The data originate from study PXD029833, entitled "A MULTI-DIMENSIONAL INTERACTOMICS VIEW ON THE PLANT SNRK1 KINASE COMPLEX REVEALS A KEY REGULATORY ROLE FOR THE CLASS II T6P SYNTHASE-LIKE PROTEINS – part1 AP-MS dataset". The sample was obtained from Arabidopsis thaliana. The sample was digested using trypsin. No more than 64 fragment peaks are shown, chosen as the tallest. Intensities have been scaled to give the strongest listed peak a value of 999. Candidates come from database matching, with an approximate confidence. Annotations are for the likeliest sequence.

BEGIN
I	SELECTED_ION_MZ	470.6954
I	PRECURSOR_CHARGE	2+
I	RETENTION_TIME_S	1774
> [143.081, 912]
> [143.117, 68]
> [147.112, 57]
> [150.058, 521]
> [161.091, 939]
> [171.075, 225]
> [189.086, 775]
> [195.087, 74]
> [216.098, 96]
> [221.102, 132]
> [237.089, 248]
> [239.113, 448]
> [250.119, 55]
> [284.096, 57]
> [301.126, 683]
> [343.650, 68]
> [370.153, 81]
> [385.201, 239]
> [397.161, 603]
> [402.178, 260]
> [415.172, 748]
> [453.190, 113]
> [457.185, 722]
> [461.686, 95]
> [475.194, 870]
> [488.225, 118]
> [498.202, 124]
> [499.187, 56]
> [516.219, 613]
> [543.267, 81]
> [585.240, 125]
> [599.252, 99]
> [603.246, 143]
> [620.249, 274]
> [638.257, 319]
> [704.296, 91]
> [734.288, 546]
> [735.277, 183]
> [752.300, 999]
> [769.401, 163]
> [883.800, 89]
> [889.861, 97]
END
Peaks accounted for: 150.058 y1; 161.091 a2; 171.075 b2-H2O; 189.086 b2; 216.098 int. TN; 221.102 int. HT-H2O; 237.089 y2; 239.113 int. HT; 301.126 int. YH; 343.650 b6-H2O 2+; 402.178 int. YHT; 415.172 int. NYH; 457.185 y4-H2O; 461.686 prec-H2O 2+; 475.194 y4; 516.219 int. TNYH; 585.240 b5-H2O; 603.246 b5; 620.249 y5-H2O; 638.257 y5; 704.296 b6; 734.288 y6-H2O; 735.277 y6-NH3; 752.300 y6
Top candidate: STNYHTSM
Match probability: 99%
Other candidates: none
Calculated monoisotopic mass: 939.3756 Da | Error: +0.7 ppm | Bonds covered: 6 of 7 | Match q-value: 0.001 | Measured neutral mass: 939.376 Da | Cleavage: one end was not made by the enzyme